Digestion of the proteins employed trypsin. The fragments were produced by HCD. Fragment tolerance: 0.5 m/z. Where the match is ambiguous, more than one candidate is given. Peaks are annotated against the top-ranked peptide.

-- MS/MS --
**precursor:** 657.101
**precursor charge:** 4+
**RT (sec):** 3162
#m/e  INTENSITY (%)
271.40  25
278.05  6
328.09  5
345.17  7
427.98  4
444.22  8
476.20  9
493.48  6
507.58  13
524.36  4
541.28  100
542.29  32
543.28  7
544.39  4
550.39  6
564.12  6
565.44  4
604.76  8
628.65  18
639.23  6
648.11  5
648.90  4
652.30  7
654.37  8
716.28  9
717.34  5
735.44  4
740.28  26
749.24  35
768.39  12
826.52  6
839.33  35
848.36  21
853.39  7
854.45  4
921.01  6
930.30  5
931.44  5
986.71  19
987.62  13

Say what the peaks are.
* 345.17 = y3
* 444.22 = y4
* 541.28 = y5
* 271.40 = y5++
* 654.37 = y6
* 768.39 = y7
* 716.28 = b5
* 853.39 = b6
* 628.65 = b9++
* 749.24 = b12++
* 848.36 = b14++
* 986.71 = b16++
* 328.09 = y3-NH3
* 740.28 = b12-NH3++ or b12-H2O++
* 839.33 = b14-H2O++ or b14-NH3++
* 542.29 = y5 iso1
* 717.34 = b5 iso1
* 854.45 = b6 iso1

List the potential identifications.
RLWFLHC[+57.0215]LEGPSPTYNIPVAVR
Posterior probability: 0.99

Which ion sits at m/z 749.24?
m/z 749.24 is assigned as b12++, that is, the first 12 residues (RLWFLHCLEGPS), charge 2+.

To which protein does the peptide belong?
Dimodular nonribosomal peptide synthase (dhbF, P45745), residues 1059 to 1080.

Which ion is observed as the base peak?
m/z 541.28 is assigned as y5, that is, the last 5 residues (PVAVR), charge 1+.